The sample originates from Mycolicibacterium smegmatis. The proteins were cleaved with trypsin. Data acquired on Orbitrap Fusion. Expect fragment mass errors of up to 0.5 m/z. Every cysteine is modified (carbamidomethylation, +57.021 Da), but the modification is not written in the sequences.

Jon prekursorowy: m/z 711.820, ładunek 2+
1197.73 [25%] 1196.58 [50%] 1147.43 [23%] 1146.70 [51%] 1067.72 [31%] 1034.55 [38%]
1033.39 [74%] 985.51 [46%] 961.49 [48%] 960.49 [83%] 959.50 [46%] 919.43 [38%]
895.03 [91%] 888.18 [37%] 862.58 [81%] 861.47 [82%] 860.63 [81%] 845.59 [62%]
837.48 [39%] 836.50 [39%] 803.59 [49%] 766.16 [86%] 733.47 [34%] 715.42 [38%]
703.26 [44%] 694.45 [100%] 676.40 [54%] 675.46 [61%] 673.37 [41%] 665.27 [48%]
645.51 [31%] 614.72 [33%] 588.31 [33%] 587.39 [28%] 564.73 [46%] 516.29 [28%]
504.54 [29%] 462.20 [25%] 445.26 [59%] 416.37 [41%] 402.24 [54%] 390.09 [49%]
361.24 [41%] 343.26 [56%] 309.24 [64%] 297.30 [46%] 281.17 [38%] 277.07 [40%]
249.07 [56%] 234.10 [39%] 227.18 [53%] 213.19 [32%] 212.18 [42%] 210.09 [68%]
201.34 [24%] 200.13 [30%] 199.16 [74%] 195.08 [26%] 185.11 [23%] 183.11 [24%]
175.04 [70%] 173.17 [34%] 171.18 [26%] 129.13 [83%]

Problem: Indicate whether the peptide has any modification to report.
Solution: Yes. What should be reported: oxidation on M1.

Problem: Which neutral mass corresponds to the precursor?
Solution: 1421.625 Da, obtained as 2 × (m/z − 1.00728).

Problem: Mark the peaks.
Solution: y1 +R = 175.04; y4 +GAV = 402.24; y5 +W = 588.31; y6 +S = 675.46; y8 +DE = 919.43; y9 +N = 1033.39; y10 +L = 1146.70; b2 +M[+15.9949]E = 277.07; b3 +L = 390.09; a2 = 249.07; y9 13C = 1034.55

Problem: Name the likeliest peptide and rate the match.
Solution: M[+15.9949]ELNDESWGAVR
Match probability: 99%